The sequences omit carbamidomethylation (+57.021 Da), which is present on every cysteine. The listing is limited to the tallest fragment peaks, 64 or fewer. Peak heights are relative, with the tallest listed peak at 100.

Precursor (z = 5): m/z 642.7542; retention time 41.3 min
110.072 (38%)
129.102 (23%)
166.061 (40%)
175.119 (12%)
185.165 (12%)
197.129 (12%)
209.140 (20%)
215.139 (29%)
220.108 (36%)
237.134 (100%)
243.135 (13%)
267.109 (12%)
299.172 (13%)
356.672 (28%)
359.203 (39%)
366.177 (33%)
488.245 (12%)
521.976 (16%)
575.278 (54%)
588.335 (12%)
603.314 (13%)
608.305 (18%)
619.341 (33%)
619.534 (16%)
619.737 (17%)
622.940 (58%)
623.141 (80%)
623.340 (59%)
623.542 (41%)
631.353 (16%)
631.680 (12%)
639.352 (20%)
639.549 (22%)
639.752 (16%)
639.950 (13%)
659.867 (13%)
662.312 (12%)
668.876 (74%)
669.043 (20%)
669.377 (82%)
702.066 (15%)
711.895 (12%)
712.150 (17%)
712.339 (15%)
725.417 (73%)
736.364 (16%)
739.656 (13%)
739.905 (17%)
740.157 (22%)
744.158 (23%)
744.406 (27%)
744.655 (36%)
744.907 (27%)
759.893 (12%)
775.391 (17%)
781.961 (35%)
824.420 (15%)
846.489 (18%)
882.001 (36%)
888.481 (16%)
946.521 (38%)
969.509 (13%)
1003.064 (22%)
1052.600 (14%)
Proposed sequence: VHELEQQNKVLEAELLVLRQKHSEPSR
Certainty: confident
Competing matches: none close
Mods: none
Calculated mass: 3208.7317 Da
Error: +0.9 ppm
Intensity explained: 73%
Bond coverage: 19 of 26
Fragment matches:
110.072 (38%) imm. H
129.102 (23%) none
166.061 (40%) none
175.119 (12%) y(1)
185.165 (12%) none
197.129 (12%) none
209.140 (20%) a(2)
215.139 (29%) int. EL-CO
220.108 (36%) none
237.134 (100%) b(2)
243.135 (13%) int. EL
267.109 (12%) int. HE
299.172 (13%) none
356.672 (28%) y(6)²⁺
359.203 (39%) y(3)
366.177 (33%) b(3)
488.245 (12%) y(4)
521.976 (16%) none
575.278 (54%) y(5)
588.335 (12%) y(15)³⁺
603.314 (13%) b(10)²⁺
608.305 (18%) b(5)
619.341 (33%) y(10)²⁺
619.534 (16%) none
619.737 (17%) none
622.940 (58%) y(26)⁵⁺
623.141 (80%) y(26)⁵⁺+i
623.340 (59%) y(26)⁵⁺+2i
623.542 (41%) y(26)⁵⁺+3i
631.353 (16%) y(16)³⁺
631.680 (12%) none
639.352 (20%) parent-NH3⁵⁺
639.549 (22%) parent-NH3⁵⁺+i
639.752 (16%) parent-NH3⁵⁺+2i
639.950 (13%) parent-NH3⁵⁺+3i
659.867 (13%) none
662.312 (12%) none
668.876 (74%) y(11)²⁺
669.043 (20%) y(17)³⁺
669.377 (82%) y(11)²⁺+i
702.066 (15%) y(18)³⁺
711.895 (12%) none
712.150 (17%) none
712.339 (15%) y(6)
725.417 (73%) y(12)²⁺
736.364 (16%) b(6)
739.656 (13%) none
739.905 (17%) none
740.157 (22%) none
744.158 (23%) none
744.406 (27%) none
744.655 (36%) none
744.907 (27%) none
759.893 (12%) b(13)²⁺
775.391 (17%) none
781.961 (35%) y(13)²⁺
824.420 (15%) b(14)²⁺
846.489 (18%) y(14)²⁺
882.001 (36%) y(15)²⁺
888.481 (16%) none
946.521 (38%) y(16)²⁺
969.509 (13%) none
1003.064 (22%) y(17)²⁺
1052.600 (14%) y(18)²⁺

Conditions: Source species: Homo sapiens. Digested with trypsin. These are HCD spectra.